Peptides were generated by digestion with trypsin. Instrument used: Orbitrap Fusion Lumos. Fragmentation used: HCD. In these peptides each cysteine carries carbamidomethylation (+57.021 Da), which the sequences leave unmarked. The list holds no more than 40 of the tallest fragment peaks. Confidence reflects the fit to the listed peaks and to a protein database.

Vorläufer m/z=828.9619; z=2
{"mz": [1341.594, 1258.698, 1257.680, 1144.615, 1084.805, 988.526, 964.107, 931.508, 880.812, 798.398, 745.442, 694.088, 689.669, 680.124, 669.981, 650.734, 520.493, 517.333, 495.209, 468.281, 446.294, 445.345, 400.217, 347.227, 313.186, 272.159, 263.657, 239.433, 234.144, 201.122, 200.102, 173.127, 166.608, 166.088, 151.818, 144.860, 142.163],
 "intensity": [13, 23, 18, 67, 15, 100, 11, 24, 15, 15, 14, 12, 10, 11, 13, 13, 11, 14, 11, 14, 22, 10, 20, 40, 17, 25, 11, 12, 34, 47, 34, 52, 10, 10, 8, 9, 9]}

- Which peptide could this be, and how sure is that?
  SLAQLGVGADDIAVISK (99%)

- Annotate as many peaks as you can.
  m/z 234.144: y(2)
m/z 347.227: y(3)
m/z 446.294: y(4)
m/z 517.333: y(5)
m/z 745.442: y(7)
m/z 931.508: y(9)
m/z 988.526: y(10)
m/z 1144.615: y(12)
m/z 201.122: b(2)
m/z 272.159: b(3)
m/z 400.217: b(4)
m/z 173.127: a(2)
m/z 200.102: internal AQ
m/z 313.186: internal LAQ

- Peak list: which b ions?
  b2, b3 and b4.